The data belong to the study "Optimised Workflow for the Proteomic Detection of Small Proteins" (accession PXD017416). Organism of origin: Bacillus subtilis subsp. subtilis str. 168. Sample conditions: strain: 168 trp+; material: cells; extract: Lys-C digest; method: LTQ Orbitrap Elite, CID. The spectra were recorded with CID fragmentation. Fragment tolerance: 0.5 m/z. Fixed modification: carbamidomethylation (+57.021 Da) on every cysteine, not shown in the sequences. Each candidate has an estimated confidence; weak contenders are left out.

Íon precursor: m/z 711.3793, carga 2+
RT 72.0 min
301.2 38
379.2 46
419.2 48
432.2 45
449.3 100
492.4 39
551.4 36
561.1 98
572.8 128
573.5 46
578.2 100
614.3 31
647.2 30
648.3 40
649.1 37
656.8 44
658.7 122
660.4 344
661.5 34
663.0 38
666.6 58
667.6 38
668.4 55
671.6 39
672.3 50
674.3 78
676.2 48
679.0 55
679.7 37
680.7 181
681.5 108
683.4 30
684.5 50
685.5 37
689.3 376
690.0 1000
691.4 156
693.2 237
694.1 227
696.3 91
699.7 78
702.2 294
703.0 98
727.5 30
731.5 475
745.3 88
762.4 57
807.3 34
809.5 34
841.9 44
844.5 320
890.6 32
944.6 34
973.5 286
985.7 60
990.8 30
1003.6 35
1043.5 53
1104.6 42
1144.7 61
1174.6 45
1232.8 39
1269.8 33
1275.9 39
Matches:
* YNK[Carbamyl]EIAPALMTK - 80%
* [Carbamyl]-YNKEIAPALMTK - 10%
The peaks do not settle the modification site.
Source protein: Large ribosomal subunit protein uL5 (rplE, P12877)
Protein positions: 8-19
Fragment ions for the first candidate: 379.2 (y3) | 432.2 (b3-NH3) | 449.3 (b3) | 492.4 (y4) | 561.1 (b4-NH3) | 572.8 (y10 2+) | 578.2 (b4) | 660.4 (y6) | 661.5 (y6 13C) | 674.3 (b5-NH3) | 691.4 (b5) | 702.2 (parent-H2O 2+) | 731.5 (y7) | 745.3 (b6-NH3) | 762.4 (b6) | 844.5 (y8) | 973.5 (y9) | 1043.5 (b9) | 1144.7 (y10) | 1174.6 (b10)